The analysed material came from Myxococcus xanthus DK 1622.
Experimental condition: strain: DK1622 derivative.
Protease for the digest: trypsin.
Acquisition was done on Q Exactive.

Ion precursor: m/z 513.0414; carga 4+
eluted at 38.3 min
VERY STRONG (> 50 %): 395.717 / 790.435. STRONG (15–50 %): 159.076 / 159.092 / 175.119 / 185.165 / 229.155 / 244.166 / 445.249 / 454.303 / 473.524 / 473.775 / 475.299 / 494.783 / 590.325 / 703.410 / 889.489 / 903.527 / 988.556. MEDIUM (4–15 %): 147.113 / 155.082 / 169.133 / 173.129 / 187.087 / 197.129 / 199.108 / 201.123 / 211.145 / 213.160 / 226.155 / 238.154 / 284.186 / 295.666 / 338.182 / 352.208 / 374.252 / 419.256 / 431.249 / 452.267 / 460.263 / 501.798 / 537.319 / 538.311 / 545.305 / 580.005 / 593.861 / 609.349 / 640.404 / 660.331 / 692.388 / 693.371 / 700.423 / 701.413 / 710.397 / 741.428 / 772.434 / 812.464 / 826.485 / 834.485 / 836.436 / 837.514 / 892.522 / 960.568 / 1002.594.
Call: GTPGPRPLGDVVISLDTAKR
Posterior probability: 90%
PTMs: none
Theoretical neutral mass: 2048.1378 Da
Mass error: -0.7 ppm
Matched intensity: 45%
Protein: Endoribonuclease YbeY (ybeY, Q1D375)
Protein positions: 206-225
Species: Myxococcus xanthus
Precursor neutral mass: 2048.136 Da
Residues the ladder does not order: G1-T2, P3-V11, A18-K19
Interpreted peaks: 155.082 -> PG internal; 159.076 -> b2; 173.129 -> IS-CO internal; 175.119 -> y1; 185.165 -> VI-CO internal; 199.108 -> TP internal; 201.123 -> IS internal; 211.145 -> PL internal; 213.160 -> VI internal; 238.154 -> y4++; 295.666 -> y5++; 352.208 -> y6++; 374.252 -> y3; 452.267 -> y8++; 473.524 -> y18++++; 473.775 -> y18++++ iso1; 475.299 -> y4; 501.798 -> y9++; 590.325 -> y5; 703.410 -> y6; 772.434 -> y7-H2O; 790.435 -> y7; 903.527 -> y8; 1002.594 -> y9